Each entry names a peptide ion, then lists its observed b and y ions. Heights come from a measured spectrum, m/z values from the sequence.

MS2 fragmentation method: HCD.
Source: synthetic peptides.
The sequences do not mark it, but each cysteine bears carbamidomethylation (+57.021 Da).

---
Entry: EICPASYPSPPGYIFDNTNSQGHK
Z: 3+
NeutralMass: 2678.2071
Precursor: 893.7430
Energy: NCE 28
x: [147.11,243.13,284.17,341.19,403.16,443.21,574.26,658.29,670.33,771.37,789.37,821.35,837.90,885.42,929.94,1000.44,1011.47,1054.99,1147.51,1260.60,1577.73,1674.79]
RelativeIntensity: [60,93,29,35,250,41,74,41,61,48,36,94,999,156,478,100,180,67,184,85,55,39]
ion: ["y1","b2","y2","y3","b3","y8^2","y10^2","b6","y6","y7","y14^2","b7","y15^2","y8","y17^2","y9","y18^2","y19^2","y10","y11","y14","y15"]

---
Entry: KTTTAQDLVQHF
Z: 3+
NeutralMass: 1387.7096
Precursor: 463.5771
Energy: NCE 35
x: [166.09,230.15,252.14,265.64,303.15,316.17,322.18,331.20,373.69,431.20,432.25,503.28,530.27,631.34,643.36,746.37,758.38,859.45]
RelativeIntensity: [185,53,10,57,999,21,27,63,44,207,162,311,431,69,123,403,149,34]
ion: ["y1","b2","b5^2","y4^2","y2","b6^2","y5^2","b3","b7^2","y3","b4","b5","y4","b6","y5","b7","y6","b8"]

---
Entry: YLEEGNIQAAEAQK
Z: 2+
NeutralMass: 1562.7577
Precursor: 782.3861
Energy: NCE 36
x: [147.11,275.17,277.15,346.21,406.20,475.25,535.24,546.29,592.26,617.33,706.30,745.38,819.39,858.47,972.51,1029.53,1158.57,1287.62,1400.70]
RelativeIntensity: [244,279,999,666,225,519,45,683,38,886,53,466,37,253,95,320,186,164,24]
ion: ["y1","y2","b2","y3","b3","y4","b4","y5","b5","y6","b6","y7","b7","y8","y9","y10","y11","y12","y13"]

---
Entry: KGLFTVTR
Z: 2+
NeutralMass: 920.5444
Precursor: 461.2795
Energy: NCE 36
x: [175.12,186.12,276.17,299.21,375.24,446.28,476.28,547.32,623.35,646.39,736.44,793.46]
RelativeIntensity: [187,56,46,43,63,23,272,6,459,6,246,999]
ion: ["y1","b2","y2","b3","y3","b4","y4","b5","y5","b6","y6","y7"]

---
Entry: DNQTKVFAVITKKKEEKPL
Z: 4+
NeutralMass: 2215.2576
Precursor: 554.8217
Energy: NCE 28
x: [132.10,229.15,230.08,343.68,357.25,358.14,367.56,372.22,405.26,436.27,438.28,452.73,459.18,461.96,486.29,500.31,502.26,510.98,544.00,550.84,586.70,587.28,607.38,615.33,620.38,656.91,663.07,686.35,692.43,695.73,743.43,765.97,815.50,833.42,871.52,904.45,1003.52,1100.67]
RelativeIntensity: [131,387,129,25,46,47,32,33,182,37,287,53,86,147,42,83,31,217,57,999,88,87,953,37,228,632,222,313,699,78,55,321,119,104,42,172,35,32]
ion: ["y1","y2","b2","b6^2","y3","b3","y9^3","y6^2","y10^3","y7^2","y11^3","b8^2","b4","y12^3","y4","y8^2","b9^2","y13^3","y14^3","y9^2","y15^3","b5","y10^2","y5","y16^3","y11^2","y17^3","b6","y12^2","b18^3","y6","y13^2","y14^2","b7","y7","b8","b9","y9"]

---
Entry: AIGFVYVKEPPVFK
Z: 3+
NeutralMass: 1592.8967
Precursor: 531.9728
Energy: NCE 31
x: [147.11,185.13,197.13,242.15,294.18,358.70,393.25,422.75,472.28,488.29,490.30,553.82,587.36,601.33,603.35,676.88,705.40,716.40,761.94,844.49,943.56,1106.62,1205.69]
RelativeIntensity: [117,288,4,35,261,2,13,50,34,3,37,191,374,3,149,53,999,108,50,186,114,111,16]
ion: ["y1","b2","y3^2","b3","y2","y6^2","y3","y7^2","y8^2","b5","y4","y9^2","y5","b11^2","y10^2","y11^2","y12^2","y6","y13^2","y7","y8","y9","y10"]

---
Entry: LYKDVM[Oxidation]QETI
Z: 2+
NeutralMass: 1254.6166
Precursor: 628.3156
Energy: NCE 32
x: [132.10,233.15,277.15,362.19,383.69,405.25,447.72,490.24,490.25,512.24,520.28,562.77,619.34,637.29,766.38,894.44,979.48,1023.48,1124.53,1142.54]
RelativeIntensity: [464,999,280,29,81,49,109,147,147,127,281,137,291,55,429,232,296,218,132,96]
ion: ["y1","y2","b2","y3","b6^2","b3","b7^2","y8^2","y4","b8^2","b4","b9^2","b5","y5","b6","b7","y8","b8","b9","y9"]

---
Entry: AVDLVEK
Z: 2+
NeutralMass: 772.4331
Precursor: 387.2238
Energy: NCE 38
x: [147.11,171.11,276.16,286.14,375.22,488.31,498.29,603.33]
RelativeIntensity: [999,424,854,189,411,181,40,492]
ion: ["y1","b2","y2","b3","y3","y4","b5","y5"]

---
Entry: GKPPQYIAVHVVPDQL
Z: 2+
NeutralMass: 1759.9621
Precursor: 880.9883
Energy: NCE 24
x: [186.12,260.16,283.18,472.24,571.31,595.84,645.37,671.35,751.41,784.44,788.43,807.44,1190.67,1289.74]
RelativeIntensity: [31,52,46,671,122,65,80,37,61,38,999,62,111,361]
ion: ["b2","y2","b3","y4","y5","b11^2","b12^2","b6","b14^2","b7","y14^2","y7","b11","b12"]